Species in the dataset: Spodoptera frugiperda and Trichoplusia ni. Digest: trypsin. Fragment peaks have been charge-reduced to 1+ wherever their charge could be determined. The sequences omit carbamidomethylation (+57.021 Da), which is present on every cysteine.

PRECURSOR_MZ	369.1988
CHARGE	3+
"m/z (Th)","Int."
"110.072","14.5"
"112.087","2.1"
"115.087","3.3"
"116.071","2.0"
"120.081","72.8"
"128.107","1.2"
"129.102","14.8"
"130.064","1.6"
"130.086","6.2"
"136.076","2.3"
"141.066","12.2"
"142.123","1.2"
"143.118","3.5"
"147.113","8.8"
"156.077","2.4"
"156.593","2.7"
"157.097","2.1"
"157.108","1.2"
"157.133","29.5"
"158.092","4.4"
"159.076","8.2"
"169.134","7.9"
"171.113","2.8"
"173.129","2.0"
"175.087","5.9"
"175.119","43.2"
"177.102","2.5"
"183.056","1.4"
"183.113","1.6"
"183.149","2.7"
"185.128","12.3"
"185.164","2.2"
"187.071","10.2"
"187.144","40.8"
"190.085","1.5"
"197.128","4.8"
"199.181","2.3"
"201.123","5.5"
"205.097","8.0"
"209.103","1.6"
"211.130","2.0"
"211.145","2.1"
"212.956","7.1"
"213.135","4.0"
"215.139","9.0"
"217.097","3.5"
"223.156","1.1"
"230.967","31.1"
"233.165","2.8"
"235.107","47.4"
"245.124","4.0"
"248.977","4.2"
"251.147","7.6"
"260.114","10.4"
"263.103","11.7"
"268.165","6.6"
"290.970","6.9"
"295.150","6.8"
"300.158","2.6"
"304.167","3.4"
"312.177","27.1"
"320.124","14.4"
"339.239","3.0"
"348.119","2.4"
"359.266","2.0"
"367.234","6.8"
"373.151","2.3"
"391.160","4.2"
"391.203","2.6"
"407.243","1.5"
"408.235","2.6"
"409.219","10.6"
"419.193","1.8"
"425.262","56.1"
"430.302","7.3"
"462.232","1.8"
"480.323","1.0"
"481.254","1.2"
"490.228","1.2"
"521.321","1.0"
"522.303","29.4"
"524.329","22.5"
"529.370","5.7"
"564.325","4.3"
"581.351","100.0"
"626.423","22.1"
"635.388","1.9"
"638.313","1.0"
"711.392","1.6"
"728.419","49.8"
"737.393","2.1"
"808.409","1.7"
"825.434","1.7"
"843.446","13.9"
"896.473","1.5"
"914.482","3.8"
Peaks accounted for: {"175.119": "y1 +R", "312.177": "y2 +H", "156.593": "y2++", "425.262": "y3 +L", "213.135": "y3++", "524.329": "y4 +V", "201.123": "b2 +SL", "419.193": "b4 +M(ox)A", "157.108": "y1-H2O", "158.092": "y1-NH3", "295.150": "y2-NH3", "408.235": "y3-NH3", "183.113": "b2-H2O", "173.129": "a2", "391.203": "a4", "110.072": "immonium H", "112.087": "immonium R-NH3", "136.076": "immonium Y"}
Potential peptides:
1. SLM(ox)AYVLHR, probability 0.99
Calculated monoisotopic mass: 1104.5750 Da; Precursor mass error: -0.4 ppm; Matched intensity: 21%; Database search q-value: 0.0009; Protein match: SFRICE_023500 (SFRICE_023500, A0A2H1WSS0); Observed mass: 1104.575 Da; Order not shown by the fragments: S1-L2, M3-A4